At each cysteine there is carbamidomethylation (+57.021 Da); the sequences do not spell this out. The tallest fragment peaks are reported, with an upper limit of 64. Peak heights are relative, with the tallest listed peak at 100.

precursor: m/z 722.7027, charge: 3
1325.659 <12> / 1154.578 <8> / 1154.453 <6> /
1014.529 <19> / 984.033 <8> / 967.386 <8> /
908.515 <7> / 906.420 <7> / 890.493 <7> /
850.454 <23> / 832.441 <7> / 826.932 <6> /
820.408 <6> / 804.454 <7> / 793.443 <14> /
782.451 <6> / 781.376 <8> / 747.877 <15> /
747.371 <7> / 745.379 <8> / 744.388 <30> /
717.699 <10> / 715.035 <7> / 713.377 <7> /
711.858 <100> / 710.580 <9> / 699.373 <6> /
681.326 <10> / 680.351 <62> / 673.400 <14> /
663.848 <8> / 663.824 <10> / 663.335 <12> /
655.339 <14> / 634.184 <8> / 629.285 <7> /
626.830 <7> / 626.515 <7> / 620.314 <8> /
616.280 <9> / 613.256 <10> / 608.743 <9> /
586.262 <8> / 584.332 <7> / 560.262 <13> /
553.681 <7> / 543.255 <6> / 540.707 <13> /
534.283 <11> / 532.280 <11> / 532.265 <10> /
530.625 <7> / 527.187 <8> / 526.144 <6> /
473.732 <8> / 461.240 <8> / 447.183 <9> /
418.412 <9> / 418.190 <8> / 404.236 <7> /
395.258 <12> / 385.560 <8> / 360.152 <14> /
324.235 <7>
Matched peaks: [(360.15, "internal DFP"), (395.26, "internal PLLA"), (447.18, "b4"), (560.26, "b5"), (655.34, "b6-H2O"), (663.34, "y11^2"), (680.35, "y5"), (711.86, "y12^2"), (744.39, "b7"), (747.37, "y13^2"), (793.44, "y6"), (832.44, "y7-H2O"), (850.45, "y7"), (1325.66, "y11")]
Peptide call: SDFPLLAPPTNYGLYEQLK [0.90]
Mods: none | Elemental formula: C102H152N22O30 | Calculated monoisotopic mass: 2165.1045 Da | Matched intensity: 44% | Bond coverage: 8 of 18 | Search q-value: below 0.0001 | Precursor neutral mass: 2165.086 Da | Residues the ladder does not order: S1-P4, P9-Y12, Y15-K19

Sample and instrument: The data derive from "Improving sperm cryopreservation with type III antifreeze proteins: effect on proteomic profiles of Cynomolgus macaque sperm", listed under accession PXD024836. Sample conditions: organism: Macaca fascicularis; material: sperm. The proteins were cleaved with trypsin. The mass spectrometer used for acquisition was timsTOF Pro.